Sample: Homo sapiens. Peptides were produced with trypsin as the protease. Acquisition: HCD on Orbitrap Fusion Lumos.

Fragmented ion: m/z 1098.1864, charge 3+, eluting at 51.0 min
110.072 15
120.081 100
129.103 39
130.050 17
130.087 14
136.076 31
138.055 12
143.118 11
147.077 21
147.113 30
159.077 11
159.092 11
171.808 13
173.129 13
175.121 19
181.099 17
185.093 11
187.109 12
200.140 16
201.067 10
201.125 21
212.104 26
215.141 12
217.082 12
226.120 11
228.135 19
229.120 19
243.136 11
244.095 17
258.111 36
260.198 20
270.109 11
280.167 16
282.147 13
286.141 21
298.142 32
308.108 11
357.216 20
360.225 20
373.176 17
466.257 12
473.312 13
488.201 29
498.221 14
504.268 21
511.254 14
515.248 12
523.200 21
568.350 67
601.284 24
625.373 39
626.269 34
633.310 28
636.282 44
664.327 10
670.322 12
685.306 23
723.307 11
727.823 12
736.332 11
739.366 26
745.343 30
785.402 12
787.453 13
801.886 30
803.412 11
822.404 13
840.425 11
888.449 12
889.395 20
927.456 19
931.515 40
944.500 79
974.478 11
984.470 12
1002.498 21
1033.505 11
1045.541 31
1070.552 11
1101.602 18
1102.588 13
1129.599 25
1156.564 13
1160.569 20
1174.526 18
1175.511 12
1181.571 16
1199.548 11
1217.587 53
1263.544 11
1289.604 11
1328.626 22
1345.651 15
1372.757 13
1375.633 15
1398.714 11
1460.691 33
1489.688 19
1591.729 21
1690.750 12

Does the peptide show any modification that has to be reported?
No, none.

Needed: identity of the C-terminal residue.
Lysine, i.e. K.

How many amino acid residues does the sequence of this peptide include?
A total of 30 residues.

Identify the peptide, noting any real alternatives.
DSLGDIDSEKDSLNIVMDQGDTPTLEEDLK (99%)

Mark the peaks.
944.50 → y8
1217.59 → y11
129.10 → y1-H2O
1460.69 → y13
298.14 → b3-H2O
1045.54 → y9
745.34 → b14^2
801.89 → b15^2
147.11 → y1
488.20 → b5
633.31 → y5
601.28 → b6
685.31 → int(PTLEED)
1328.63 → y12-NH3
286.14 → int(LGD)
504.27 → y4
1591.73 → y14
1160.57 → y10
357.22 → y3-H2O
260.20 → y2
927.46 → y8-NH3
1489.69 → b14
373.18 → b4
1375.63 → b13
1345.65 → y12
130.09 → y1-NH3
1175.51 → b11
736.33 → b14-H2O^2
664.33 → y12-H2O^2

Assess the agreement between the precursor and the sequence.
Calculated m/z: 1098.1802; error: +5.6 ppm.

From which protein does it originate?
Triacylglycerol hydrolase DDHD2 (DDHD2, O94830), residues 366 to 395.

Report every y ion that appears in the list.
y1, y2, y4, y5, y8, y9, y10, y11, y12, y13 and y14.

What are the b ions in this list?
b4, b5, b6, b11, b13, b14 and b15.